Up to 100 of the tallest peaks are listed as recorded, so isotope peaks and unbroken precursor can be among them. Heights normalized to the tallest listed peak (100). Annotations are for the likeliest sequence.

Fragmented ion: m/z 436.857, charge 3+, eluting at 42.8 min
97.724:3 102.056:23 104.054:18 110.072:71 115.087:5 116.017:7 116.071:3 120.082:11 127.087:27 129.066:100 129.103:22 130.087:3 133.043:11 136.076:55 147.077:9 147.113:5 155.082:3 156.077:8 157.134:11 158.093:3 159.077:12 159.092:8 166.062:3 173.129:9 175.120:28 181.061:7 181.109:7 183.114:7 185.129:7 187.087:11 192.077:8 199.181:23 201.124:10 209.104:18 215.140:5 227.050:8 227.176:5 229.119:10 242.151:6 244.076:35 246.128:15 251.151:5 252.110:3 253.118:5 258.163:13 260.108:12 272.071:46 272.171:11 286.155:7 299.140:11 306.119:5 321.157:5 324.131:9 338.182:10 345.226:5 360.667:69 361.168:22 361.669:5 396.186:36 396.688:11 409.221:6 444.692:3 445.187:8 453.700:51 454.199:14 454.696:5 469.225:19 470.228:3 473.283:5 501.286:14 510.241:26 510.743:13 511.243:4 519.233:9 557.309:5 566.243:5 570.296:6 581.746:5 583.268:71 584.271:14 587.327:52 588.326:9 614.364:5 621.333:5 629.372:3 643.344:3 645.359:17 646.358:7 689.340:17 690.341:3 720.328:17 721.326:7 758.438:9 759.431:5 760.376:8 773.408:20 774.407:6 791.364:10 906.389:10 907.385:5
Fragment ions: {"175.12": "y1 +R", "338.18": "y2 +Y", "469.23": "y3 +M", "583.27": "y4 +N", "720.33": "y5 +H", "360.67": "y5++", "791.36": "y6 +A", "396.19": "y6++", "906.39": "y7 +D", "453.70": "y7++", "510.24": "y8++ +L", "158.09": "y1-NH3", "321.16": "y2-NH3", "566.24": "y4-NH3", "444.69": "y7-H2O++", "445.19": "y7-NH3++", "581.75": "y9-NH3++", "272.07": "b2-H2O", "102.06": "a1", "181.11": "internal AH-CO", "201.12": "internal LD-CO", "209.10": "internal AH", "229.12": "internal LD", "252.11": "internal HN", "324.13": "internal DAH", "104.05": "Imm-M", "110.07": "Imm-H", "133.04": "Imm-C(cam)", "136.08": "Imm-Y", "361.17": "y5++ M+1", "361.67": "y5++ M+2", "396.69": "y6++ M+1", "454.20": "y7++ M+1", "454.70": "y7++ M+2", "470.23": "y3 M+1", "510.74": "y8++ M+1", "511.24": "y8++ M+2", "584.27": "y4 M+1", "721.33": "y5 M+1", "907.39": "y7 M+1"}
Top candidate: EC(+57.02)LDAHNMYR - secure
Modified residues: carbamidomethylation on C2 | Elemental formula: C53H81N17O18S2 | Calculated monoisotopic mass: 1307.5387 Da | Bonds covered: 8 of 9 | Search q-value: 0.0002 | Residues the ladder does not order: E1-C2

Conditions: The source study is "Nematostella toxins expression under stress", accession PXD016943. The sample comes from Nematostella vectensis. The protein sample was treated with trypsin for digestion. Spectra were acquired by HCD fragmentation; the instrument was Q Exactive.